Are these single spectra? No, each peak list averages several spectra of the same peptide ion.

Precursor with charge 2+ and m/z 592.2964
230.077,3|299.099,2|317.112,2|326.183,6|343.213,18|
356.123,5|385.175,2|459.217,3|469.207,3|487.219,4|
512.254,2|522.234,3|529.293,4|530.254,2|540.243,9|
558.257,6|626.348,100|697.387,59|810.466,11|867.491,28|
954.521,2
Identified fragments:
- 343.213: y3+
- 529.293: y4+
- 626.348: y5+
- 697.387: y6+
- 810.466: y7+
- 867.491: y8+
- 954.521: y9+
- 230.077: b3+
- 317.112: b4+
- 487.219: b6+
- 558.257: b7+
- 326.183: y3-NH3+
- 299.099: b4-H2O+
- 356.123: b5-H2O+
- 469.207: b6-H2O+
- 540.243: b7-H2O+
- 459.217: a6+
- 530.254: a7+
Putative IDs:
1. DGGSGLAPWPAR (99%)
Elemental formula: C52H78N16O16; Share of listed intensity explained: 97%; Backbone bonds with an ion: 7 of 11; Order not shown by the fragments: D1-G3, P10-R12

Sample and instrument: Origin (species): Zea mays. The technique used to fragment the peptides was CID.